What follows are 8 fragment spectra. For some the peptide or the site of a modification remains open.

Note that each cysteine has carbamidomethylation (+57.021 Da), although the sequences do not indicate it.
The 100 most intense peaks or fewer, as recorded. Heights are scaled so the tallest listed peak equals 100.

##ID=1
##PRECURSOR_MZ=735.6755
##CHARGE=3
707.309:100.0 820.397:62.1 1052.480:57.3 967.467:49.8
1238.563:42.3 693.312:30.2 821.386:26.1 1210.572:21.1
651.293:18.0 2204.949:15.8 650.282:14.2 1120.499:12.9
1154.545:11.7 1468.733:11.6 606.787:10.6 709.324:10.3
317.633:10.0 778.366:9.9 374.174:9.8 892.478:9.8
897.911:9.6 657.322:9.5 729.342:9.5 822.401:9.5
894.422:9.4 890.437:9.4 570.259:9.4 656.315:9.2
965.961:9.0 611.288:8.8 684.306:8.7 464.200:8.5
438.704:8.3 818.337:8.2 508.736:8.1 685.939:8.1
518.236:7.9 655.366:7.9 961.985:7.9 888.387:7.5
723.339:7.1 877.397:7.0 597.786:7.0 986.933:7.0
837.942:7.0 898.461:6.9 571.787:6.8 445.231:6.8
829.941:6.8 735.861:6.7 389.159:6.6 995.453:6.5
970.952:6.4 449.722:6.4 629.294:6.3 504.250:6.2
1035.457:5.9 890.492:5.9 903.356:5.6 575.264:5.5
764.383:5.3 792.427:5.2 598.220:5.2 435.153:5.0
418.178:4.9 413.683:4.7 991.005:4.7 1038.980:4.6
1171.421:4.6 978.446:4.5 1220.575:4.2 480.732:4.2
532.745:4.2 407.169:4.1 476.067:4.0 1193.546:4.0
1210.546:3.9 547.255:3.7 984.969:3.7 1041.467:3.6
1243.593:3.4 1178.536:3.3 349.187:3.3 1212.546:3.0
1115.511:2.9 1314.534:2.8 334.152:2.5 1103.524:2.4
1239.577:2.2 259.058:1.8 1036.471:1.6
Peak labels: 349.187 y3, 374.174 b7^2, 438.704 b8-H2O^2, 518.236 b10-NH3^2, 650.282 y5, 656.315 y11^2, 684.306 b12-H2O^2, 693.312 b12^2, 707.309 y6, 729.342 b7-H2O, 778.366 b14^2, 820.397 y7, 877.397 b8-NH3, 894.422 b8, 967.467 y8, 978.446 b9-NH3, 995.453 b9, 1035.457 b10-NH3, 1038.980 y18^2, 1052.480 b10, 1193.546 y10-NH3, 1210.572 y10, 1238.563 b11, 1239.577 b11 isotope
Candidate: QGHEPPTFTGWFLGWDSSR
Confidence: confident, 99%
Not ruled out: nothing close
PTMs: none; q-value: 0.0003

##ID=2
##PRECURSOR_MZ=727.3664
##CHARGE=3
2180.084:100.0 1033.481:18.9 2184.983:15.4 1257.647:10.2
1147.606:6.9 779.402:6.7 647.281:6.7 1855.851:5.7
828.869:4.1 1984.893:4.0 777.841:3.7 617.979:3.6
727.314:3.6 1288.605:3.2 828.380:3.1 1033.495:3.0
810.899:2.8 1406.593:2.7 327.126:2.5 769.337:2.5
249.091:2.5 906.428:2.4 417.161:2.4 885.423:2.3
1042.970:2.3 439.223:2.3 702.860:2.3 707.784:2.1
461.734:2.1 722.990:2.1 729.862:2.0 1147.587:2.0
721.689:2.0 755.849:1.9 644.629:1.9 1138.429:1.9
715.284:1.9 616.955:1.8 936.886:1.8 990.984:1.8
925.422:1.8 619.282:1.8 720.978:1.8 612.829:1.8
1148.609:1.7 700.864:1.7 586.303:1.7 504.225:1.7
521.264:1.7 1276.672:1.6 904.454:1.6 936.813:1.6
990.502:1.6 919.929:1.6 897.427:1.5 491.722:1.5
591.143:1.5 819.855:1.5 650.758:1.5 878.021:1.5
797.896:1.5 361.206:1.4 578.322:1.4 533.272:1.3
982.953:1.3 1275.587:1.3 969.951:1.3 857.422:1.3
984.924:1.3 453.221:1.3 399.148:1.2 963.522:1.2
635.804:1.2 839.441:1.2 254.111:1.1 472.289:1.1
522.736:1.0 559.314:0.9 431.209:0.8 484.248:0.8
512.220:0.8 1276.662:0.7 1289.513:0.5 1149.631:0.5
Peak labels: 453.221 b8^2, 472.289 y4, 559.314 y5, 635.804 b12-H2O^2, 721.689 precursor-NH3^3, 729.862 b14^2, 779.402 y7, 963.522 y9, 990.502 y18^2, 1033.481 b9, 1147.606 y11, 1148.609 y11 isotope, 1257.647 y12-H2O, 1288.605 b12, 2180.084 precursor
Candidate: TVEHGFPHQPSALGYSPSLR
Confidence: fairly confident, 90%
Not ruled out: nothing close
PTMs: none; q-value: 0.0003

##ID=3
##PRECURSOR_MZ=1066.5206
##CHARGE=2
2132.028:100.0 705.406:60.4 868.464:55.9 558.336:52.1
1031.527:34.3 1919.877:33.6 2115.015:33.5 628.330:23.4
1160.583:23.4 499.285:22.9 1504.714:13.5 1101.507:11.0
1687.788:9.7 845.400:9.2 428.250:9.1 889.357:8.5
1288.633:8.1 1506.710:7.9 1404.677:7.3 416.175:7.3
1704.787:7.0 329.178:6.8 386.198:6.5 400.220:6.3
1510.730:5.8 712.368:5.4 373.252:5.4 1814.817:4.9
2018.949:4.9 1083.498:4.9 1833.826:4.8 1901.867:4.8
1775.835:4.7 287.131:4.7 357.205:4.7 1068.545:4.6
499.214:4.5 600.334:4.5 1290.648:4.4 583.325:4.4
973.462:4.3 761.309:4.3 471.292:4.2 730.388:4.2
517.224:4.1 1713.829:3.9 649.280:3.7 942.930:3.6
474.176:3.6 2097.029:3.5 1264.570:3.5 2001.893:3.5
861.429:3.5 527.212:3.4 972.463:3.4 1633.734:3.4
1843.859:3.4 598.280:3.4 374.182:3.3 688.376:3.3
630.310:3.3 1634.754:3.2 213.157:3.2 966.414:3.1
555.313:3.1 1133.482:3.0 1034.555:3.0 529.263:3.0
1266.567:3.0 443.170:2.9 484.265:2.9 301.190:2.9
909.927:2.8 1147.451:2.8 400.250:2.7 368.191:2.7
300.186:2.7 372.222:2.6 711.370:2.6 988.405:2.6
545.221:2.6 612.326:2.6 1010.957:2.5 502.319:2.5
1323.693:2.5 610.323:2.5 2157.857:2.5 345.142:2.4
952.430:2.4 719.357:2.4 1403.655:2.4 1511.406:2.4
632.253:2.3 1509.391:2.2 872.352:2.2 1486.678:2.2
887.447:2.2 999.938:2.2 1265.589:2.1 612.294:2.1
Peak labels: 213.157 b2, 300.186 b3, 345.142 int TDQ, 373.252 y3, 428.250 b5, 471.292 a6, 499.285 b6, 558.336 y5, 600.334 a7, 610.323 b7-H2O, 628.330 b7, 688.376 y6-NH3, 705.406 y6, 711.370 b8-H2O, 868.464 y7, 972.463 b10, 1031.527 y8, 1083.498 b11-H2O, 1101.507 b11, 1160.583 y9, 1264.570 b12, 1288.633 y10, 1403.655 y11, 1486.678 y12-H2O, 1504.714 y12, 1633.734 y13, 1687.788 y14-NH3, 1704.787 y14, 1775.835 y15, 1814.817 y16-H2O, 1901.867 y17-H2O, 1919.877 y17, 2001.893 y18-NH3, 2018.949 y18, 2132.028 precursor
Candidate: IVSGAAETDQEYYFGQVVR
Confidence: confident, 99%
Not ruled out: nothing close
PTMs: none; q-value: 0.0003

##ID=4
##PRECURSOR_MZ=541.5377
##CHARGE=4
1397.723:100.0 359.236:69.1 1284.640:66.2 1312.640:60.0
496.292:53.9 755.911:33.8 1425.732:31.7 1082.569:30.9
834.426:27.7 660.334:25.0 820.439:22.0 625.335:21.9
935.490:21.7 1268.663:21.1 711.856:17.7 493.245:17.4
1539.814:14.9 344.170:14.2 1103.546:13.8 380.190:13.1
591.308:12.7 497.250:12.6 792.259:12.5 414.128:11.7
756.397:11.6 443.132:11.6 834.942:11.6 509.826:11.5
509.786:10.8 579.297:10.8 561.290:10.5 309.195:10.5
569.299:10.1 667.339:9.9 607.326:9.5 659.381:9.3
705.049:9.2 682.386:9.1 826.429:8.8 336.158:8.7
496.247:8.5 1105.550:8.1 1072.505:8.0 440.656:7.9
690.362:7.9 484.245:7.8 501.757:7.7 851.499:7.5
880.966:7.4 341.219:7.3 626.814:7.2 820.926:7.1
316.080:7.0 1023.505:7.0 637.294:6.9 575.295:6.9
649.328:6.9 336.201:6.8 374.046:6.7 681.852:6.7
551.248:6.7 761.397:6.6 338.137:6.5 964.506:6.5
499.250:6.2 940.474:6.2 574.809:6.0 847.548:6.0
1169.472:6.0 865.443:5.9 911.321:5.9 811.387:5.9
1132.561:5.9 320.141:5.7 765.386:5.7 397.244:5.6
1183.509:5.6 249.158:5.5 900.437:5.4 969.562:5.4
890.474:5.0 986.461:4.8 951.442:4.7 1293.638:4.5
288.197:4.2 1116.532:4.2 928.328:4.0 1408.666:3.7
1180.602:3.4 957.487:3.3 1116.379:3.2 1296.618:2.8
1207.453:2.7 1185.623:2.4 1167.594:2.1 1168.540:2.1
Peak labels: 288.197 y2, 359.236 y3, 380.190 int LEH, 493.245 b8-NH3^2, 496.247 b4-H2O, 496.292 y4, 501.757 b8^2, 575.295 b9^2, 607.326 y5-H2O, 625.335 y5, 659.381 y10^2, 761.397 b12-NH3^2, 834.426 b13^2, 851.499 y7, 880.966 y14-H2O^2, 1132.561 b9-NH3, 1284.640 a10, 1312.640 b10, 1397.723 a11, 1425.732 b11
Candidate: EVREFQGRFYLLEHAIR
Confidence: confident, 99%
Not ruled out: nothing close
PTMs: none; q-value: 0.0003

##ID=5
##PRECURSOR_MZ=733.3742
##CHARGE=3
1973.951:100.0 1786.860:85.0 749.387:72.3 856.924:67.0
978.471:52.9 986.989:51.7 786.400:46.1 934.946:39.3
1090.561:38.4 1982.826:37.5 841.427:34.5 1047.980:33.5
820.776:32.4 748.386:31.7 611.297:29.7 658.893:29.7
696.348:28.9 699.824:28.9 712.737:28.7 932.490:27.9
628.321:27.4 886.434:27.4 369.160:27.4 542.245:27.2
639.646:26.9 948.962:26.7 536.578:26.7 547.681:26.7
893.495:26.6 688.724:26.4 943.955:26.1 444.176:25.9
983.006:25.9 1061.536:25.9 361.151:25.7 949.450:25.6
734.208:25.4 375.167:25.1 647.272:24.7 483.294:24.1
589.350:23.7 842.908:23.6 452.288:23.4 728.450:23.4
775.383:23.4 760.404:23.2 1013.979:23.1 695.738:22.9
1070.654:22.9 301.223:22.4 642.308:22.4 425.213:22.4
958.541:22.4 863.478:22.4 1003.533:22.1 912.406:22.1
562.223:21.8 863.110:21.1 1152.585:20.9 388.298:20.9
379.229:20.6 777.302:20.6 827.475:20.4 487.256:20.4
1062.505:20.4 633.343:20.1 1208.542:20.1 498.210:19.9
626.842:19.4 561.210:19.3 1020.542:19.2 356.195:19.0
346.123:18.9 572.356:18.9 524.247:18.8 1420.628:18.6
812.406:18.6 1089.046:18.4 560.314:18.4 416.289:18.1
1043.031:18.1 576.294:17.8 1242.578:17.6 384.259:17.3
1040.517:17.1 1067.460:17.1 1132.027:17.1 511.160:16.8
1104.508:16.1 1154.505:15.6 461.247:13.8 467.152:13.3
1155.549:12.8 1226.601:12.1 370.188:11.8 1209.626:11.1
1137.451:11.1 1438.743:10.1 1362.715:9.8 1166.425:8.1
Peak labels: 487.256 y5-H2O, 748.386 y7, 760.404 b8, 856.924 y16-NH3^2, 932.490 y9, 948.962 y18-H2O^2, 949.450 y18-NH3^2, 1043.031 y20^2, 1061.536 y10, 1438.743 y13, 1786.860 y17
Candidate: ILGQGSFGMVFEAIDKETGAK
Confidence: fairly confident, 90%
Not ruled out: nothing close
PTMs: none; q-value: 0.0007

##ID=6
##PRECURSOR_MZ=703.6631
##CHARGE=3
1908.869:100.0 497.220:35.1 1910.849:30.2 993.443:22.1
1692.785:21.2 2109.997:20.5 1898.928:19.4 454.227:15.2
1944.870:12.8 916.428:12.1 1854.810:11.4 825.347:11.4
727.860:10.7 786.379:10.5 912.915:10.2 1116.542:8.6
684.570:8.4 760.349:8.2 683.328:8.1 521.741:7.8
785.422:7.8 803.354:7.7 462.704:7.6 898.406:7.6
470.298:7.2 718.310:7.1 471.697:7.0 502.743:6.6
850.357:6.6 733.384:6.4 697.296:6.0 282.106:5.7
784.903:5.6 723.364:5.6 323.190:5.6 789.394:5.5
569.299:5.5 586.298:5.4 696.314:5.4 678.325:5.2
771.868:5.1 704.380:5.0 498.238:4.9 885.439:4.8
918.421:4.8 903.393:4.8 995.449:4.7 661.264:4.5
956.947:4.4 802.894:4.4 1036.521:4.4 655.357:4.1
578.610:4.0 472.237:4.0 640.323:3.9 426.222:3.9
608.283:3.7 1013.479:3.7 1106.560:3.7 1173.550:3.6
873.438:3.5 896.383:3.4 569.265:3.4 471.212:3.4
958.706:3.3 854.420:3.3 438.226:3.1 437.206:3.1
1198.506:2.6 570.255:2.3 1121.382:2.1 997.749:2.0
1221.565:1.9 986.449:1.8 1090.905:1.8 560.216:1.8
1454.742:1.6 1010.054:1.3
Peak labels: 437.206 y3, 470.298 int LKDI, 472.237 int DDLK, 497.220 y8^2, 696.314 y5, 723.364 y12-NH3^2, 760.349 b7, 789.394 y13^2, 825.347 y6, 896.383 y7, 986.449 b9-NH3, 993.443 y8, 995.449 y17-H2O^2, 1116.542 b10, 1221.565 y10, 1692.785 y14, 1908.869 y16
Candidate: TVSEDDLKDIPAEQMDFR
Confidence: confident, 99%
Not ruled out: nothing close
PTMs: none; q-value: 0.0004

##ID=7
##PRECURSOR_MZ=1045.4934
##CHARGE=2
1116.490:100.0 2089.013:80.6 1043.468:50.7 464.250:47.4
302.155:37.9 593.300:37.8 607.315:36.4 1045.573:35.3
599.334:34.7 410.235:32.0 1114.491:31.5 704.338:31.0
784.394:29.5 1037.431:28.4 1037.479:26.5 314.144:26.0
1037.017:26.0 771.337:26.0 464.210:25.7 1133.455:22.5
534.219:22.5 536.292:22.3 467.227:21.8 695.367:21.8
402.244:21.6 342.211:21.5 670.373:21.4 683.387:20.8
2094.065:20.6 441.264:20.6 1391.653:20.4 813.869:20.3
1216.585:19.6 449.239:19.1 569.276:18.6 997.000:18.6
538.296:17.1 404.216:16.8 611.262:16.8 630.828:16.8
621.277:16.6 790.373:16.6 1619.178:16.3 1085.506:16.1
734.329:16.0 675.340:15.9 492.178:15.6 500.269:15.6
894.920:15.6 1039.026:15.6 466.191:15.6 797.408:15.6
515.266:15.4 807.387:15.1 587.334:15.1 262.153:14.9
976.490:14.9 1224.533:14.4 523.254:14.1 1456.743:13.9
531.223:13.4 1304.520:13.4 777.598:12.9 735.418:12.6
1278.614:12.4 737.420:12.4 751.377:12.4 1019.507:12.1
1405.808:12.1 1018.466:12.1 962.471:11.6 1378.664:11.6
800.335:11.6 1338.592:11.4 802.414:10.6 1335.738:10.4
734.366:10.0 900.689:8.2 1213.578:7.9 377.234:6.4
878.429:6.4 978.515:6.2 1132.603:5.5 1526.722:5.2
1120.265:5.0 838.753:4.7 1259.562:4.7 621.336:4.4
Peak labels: 302.155 b3, 464.250 y4, 894.920 y16^2, 976.490 b9, 1043.468 y9, 1114.491 y10, 1213.578 y11, 1526.722 y14
Candidate: GLMVYANQVASDM[Oxidation]MVSVMK
Confidence: tentative, 55%
Not ruled out: GLMVYANQVASDMM[Oxidation]VSVMK (doubtful, 35%)

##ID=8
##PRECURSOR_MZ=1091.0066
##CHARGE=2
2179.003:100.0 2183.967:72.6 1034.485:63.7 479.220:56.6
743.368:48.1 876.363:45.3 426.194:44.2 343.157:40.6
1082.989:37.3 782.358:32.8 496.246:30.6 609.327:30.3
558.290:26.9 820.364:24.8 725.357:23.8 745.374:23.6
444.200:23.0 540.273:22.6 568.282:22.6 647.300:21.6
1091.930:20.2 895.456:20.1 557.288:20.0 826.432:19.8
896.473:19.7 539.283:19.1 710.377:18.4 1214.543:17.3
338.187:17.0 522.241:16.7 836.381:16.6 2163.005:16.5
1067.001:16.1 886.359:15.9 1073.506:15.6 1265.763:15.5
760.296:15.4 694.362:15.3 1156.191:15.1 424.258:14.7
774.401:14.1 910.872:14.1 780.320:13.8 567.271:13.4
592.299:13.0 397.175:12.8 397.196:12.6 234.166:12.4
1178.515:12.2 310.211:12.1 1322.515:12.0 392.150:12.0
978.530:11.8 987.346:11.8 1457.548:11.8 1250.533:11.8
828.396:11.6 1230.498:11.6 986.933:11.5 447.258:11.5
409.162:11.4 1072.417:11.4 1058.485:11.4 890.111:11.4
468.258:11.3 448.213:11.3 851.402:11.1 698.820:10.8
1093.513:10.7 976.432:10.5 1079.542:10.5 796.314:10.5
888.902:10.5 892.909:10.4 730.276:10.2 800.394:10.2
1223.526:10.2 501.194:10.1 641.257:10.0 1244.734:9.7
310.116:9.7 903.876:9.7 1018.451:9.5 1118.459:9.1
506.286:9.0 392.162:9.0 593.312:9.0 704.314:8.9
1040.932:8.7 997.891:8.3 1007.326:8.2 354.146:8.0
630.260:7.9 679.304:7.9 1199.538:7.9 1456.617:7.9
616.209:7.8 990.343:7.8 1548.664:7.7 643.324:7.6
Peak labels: 397.175 b4, 479.220 b5-NH3, 496.246 b5, 567.271 y4, 592.299 b6-NH3, 609.327 b6, 647.300 y11-H2O^2, 710.377 b7, 782.358 y6, 892.909 y15^2, 895.456 y7, 976.432 y17-H2O^2, 1199.538 b11
Candidate: NPNAVLTCVDDSLSQEYQK
Confidence: fairly confident, 90%
Not ruled out: nothing close
PTMs: only the fixed ones; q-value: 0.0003

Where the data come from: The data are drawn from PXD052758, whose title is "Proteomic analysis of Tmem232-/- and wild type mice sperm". Material from Mus musculus was analysed. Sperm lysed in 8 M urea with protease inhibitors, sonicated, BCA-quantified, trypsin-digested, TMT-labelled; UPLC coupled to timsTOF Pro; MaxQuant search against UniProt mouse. Proteins were subjected to digestion with trypsin. Analysis was carried out on timsTOF Pro. Fragment m/z values are singly charged equivalents where a charge could be assigned, and as recorded otherwise.